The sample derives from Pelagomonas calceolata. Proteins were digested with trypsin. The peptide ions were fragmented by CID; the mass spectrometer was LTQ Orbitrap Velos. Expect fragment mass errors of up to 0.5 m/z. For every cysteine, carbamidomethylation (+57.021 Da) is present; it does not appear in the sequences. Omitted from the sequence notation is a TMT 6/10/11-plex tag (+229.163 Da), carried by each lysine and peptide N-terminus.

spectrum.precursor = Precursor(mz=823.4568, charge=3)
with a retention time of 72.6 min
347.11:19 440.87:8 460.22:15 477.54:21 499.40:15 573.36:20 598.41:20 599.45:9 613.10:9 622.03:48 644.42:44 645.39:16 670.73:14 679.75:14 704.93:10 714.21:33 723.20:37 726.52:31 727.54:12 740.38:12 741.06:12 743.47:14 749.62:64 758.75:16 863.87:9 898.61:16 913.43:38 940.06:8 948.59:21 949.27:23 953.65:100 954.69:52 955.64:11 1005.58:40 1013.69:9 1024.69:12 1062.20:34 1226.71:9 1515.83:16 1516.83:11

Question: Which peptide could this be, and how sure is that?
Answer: LGVVGATADQTDSAPLVALLGDR
Chance of being right: 99%
Competing matches: -

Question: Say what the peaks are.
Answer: 347.11 is y3 | 460.22 is y4 | 477.54 is y9^2+ | 499.40 is b3 | 573.36 is y5 | 598.41 is b4 | 599.45 is b4 isotope | 613.10 is b11-H2O^2+ | 622.03 is b11^2+ | 644.42 is y6 | 645.39 is y6 isotope | 679.75 is b12^2+ | 714.21 is b13-H2O^2+ | 723.20 is b13^2+ | 726.52 is b6 | 727.54 is b6 isotope | 743.47 is y7 | 749.62 is b14-H2O^2+ | 758.75 is b14^2+ | 898.61 is b8 | 913.43 is b17^2+ | 948.59 is b18^2+ | 953.65 is y9 | 954.69 is y9 isotope | 1013.69 is b9 | 1024.69 is y10 | 1226.71 is y12 | 1515.83 is b14 | 1516.83 is b14 isotope

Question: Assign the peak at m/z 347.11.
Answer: m/z 347.11 corresponds to y3, i.e. the last 3 residues (GDR), charge 1+.

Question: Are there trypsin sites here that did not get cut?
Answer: No missed cleavages.